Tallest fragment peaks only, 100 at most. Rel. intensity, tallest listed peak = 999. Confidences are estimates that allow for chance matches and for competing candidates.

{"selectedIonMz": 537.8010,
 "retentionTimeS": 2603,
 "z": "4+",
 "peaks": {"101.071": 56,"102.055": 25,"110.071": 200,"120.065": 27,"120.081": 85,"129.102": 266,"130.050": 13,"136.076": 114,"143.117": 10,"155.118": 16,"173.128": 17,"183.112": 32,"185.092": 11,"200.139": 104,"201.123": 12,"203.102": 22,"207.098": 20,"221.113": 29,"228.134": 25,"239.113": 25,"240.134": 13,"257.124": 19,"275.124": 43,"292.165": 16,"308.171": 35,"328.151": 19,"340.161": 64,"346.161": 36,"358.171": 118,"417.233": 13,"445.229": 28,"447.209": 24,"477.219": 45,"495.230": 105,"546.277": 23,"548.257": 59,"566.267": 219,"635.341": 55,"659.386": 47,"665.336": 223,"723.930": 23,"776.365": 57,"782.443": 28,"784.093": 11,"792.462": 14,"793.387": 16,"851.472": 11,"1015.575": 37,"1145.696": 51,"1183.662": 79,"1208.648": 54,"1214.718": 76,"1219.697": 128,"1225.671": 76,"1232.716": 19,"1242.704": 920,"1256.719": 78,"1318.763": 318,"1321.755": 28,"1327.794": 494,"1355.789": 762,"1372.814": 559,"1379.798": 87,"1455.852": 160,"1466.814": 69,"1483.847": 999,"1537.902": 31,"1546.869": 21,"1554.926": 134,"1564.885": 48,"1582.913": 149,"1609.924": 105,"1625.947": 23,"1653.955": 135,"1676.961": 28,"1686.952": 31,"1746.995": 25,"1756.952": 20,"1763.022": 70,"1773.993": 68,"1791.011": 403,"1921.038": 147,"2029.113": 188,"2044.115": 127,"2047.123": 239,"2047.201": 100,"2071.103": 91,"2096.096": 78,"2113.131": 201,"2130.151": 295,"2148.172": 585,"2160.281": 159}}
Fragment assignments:
120.065 → y1
221.113 → y2
358.171 → y3
495.230 → y4
566.267 → y5
665.336 → y6
793.387 → y7
1921.038 → y16
228.134 → b2
1242.704 → b10
1355.789 → b11
1483.847 → b12
1582.913 → b13
1653.955 → b14
1791.011 → b15
2029.113 → b17
102.055 → y1-H2O
203.102 → y2-H2O
340.161 → y3-H2O
477.219 → y4-H2O
239.113 → y4-H2O++
548.257 → y5-H2O
776.365 → y7-NH3
445.229 → y8-NH3++
1225.671 → b10-NH3
1466.814 → b12-NH3
1773.993 → b15-NH3
200.139 → a2
1214.718 → a10
1327.794 → a11
1455.852 → a12
1554.926 → a13
1625.947 → a14
1763.022 → a15
2148.172 → parent
173.128 → int. LS-CO
183.112 → int. LS-H2O
201.123 → int. LS
275.124 → int. HH
308.171 → int. VAH
346.161 → int. AHH
447.209 → int. AHHT
101.071 → Imm-Q
110.071 → Imm-H
120.081 → Imm-F
Candidate: NLQIFRRLSNLQVAHHTT
Reliability: 99%
Lower-ranked matches: none found
Chemical formula: C94H154N32O26
Monoisotopic mass: 2147.1712 Da
Backbone bonds with an ion: 9 of 17
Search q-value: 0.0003
Protein's organism: Bos taurus
Precursor neutral mass: 2147.175 Da

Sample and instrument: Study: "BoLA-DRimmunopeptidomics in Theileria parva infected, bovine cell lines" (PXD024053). Derived from Bos taurus. Digestion: none; peptides measured without protease treatment.